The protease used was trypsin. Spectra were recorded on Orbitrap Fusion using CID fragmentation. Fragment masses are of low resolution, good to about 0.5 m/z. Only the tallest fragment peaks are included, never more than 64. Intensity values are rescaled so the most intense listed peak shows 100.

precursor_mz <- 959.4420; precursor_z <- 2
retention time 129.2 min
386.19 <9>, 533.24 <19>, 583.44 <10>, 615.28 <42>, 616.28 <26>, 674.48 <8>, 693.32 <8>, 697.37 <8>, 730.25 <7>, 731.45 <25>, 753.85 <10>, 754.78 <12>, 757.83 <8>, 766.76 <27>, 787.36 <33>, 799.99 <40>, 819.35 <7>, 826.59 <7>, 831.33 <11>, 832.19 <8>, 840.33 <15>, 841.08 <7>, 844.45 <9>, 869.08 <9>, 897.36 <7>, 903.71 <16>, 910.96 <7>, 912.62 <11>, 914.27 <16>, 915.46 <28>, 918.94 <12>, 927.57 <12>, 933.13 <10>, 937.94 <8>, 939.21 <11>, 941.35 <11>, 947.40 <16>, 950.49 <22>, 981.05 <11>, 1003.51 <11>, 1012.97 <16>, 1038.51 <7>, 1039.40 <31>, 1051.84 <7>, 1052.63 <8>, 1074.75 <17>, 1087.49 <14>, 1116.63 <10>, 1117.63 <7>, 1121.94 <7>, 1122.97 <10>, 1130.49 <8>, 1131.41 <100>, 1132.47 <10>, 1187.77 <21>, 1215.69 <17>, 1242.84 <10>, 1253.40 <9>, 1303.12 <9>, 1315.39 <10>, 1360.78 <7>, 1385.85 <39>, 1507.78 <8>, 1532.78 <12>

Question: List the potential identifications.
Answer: (tmt)-AEEDIGAGDQGIM(ox)FGY 0.99

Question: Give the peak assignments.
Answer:
  386.19 y3
  533.24 y4
  674.48 b4
  787.36 b5
  826.59 b6-18
  831.33 y7
  844.45 b6
  897.36 b7-18
  915.46 b7
  950.49 parent-18^2+
  1003.51 y9
  1087.49 b9
  1131.41 y11
  1132.47 y11 M+1
  1215.69 b10
  1385.85 b12
  1532.78 b13

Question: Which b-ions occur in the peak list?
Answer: b4, b5, b6, b7, b9, b10, b12 and b13.

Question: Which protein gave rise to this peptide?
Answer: S-adenosylmethionine synthase (PAPYR_3833, A0ABQ8UNS9), residues 117 to 132.

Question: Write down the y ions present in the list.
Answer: y3, y4, y7, y9 and y11.

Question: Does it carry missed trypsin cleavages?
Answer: No missed sites.